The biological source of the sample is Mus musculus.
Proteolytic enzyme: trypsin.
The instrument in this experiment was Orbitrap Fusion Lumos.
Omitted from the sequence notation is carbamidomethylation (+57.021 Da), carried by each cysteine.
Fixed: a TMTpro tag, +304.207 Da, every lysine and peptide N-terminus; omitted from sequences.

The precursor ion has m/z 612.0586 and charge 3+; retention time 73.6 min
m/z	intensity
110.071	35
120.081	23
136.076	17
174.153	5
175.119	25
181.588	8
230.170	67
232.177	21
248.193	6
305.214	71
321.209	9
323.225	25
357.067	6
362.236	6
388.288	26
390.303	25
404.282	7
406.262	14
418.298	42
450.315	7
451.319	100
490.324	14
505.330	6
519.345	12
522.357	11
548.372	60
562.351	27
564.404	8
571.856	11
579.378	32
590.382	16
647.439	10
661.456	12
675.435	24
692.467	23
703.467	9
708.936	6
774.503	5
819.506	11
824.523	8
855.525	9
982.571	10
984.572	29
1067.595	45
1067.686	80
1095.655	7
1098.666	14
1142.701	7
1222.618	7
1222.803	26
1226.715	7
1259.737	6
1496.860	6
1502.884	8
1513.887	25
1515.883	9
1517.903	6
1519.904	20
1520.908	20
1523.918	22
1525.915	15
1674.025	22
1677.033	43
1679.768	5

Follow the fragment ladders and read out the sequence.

The precursor sits at m/z 612.0586 with charge 3+, so the neutral mass is 1833.154 Da.

y-ion ladder, read starting at the C-terminus, from H2O plus a proton (19.018):
y1 451.319: +432.301 = K(+304.21)
y2 579.378: +128.059 = Q
y3 692.467: +113.089 = L/I
y4 855.525: +163.058 = Y
y5 984.572: +129.047 = E
Last y ion to MH+: 849.59 = a gap that fits K(+304.21) + L/I, after taking off the terminal +304.21 (order open)

b series read N-terminus first; origin at a proton (1.007):
b1 418.298: +417.291 = L/I with the terminal +304.21
b(n) 1142.701: +724.403 = an open gap
MH+ minus water minus the last b ion: 673.45 = an open gap

From b 418.298, y 984.572 and the neutral mass: 432.30 = K(+304.21)

The peptide in the match is IKEYIQK, at 1833.155 Da by calculation. Note that the steps do not separate L from I.

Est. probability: 0.99
Matched peaks: imm. Y at 136.08; tag ion at 305.21; a1 at 390.30; b1 at 418.30; y1 at 451.32; b3++ at 490.32; y2-NH3 at 562.35; b4++ at 571.86; y2 at 579.38; y3-NH3 at 675.44; y3 at 692.47; y6++ at 708.94; y4 at 855.53; y5 at 984.57; b4 at 1142.70